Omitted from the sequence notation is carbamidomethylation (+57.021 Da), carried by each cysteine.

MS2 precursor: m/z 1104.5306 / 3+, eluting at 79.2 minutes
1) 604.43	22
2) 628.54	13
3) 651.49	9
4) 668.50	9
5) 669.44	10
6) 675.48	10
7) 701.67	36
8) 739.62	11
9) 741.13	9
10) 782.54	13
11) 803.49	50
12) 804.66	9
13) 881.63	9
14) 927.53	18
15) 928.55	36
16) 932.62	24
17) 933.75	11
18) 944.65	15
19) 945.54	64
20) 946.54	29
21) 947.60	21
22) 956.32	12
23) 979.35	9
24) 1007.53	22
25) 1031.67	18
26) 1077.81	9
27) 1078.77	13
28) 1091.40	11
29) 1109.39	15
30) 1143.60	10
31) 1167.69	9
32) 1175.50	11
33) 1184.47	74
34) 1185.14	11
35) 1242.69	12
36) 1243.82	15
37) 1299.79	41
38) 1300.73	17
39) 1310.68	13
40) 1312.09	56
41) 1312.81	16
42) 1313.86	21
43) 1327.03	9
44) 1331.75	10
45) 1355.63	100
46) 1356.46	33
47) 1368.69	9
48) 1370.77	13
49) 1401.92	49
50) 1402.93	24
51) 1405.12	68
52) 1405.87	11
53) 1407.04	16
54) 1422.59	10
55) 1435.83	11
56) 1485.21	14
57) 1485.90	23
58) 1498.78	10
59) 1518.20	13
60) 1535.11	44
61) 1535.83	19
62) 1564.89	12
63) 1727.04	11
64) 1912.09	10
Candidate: WNQASVMQPETLLDLSQAGFYEGAANM(ox)VPK
Match probability: 90%
Calculated monoisotopic mass: 3310.5638 Da; Explained intensity: 44%; Cleavages seen: 15 of 29; Source protein: RESC1/2 CYTH-like domain-containing protein (Tb07.22O10.680, Q57XL7); Order not fixed by the main ion series: W1-A4, S5-V6, M7-Q8, P9-L15, G23-A24, N26-M27, P29-K30
Interpreted peaks: y(5) at 604.43, y(6) at 675.48, y(8) at 803.49, y(9) at 932.62, y(11) at 1242.69, y(12) at 1299.79, y(13) at 1370.77, y(14) at 1498.78, y(22)(2+) at 1184.47, y(24)(2+) at 1313.86, y(26)(2+) at 1407.04, b(8) at 945.54, b(15) at 1727.04, b(20)(2+) at 1109.39, b(27)(2+) at 1485.21, b(28)(2+) at 1535.11, b(6)-18 at 668.50, b(6)-17 at 669.44, b(8)-18 at 927.53, b(8)-17 at 928.55, b(12)-17 at 1368.69, a(10) at 1143.60, y(8) iso1 at 804.66, y(9) iso1 at 933.75, b(8) iso1 at 946.54, y(12) iso1 at 1300.73

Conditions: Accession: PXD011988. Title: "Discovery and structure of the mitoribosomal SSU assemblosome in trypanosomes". Organism(s): Trypanosoma brucei brucei TREU927. Conditions of this sample: strain: TREU927; material: affinity-purified mitoribosomal small subunit assembly intermediate. Proteolysis was carried out with trypsin. Note that the instrument was LTQ Orbitrap Elite. The fragment scans are low resolution (about ±0.5 m/z).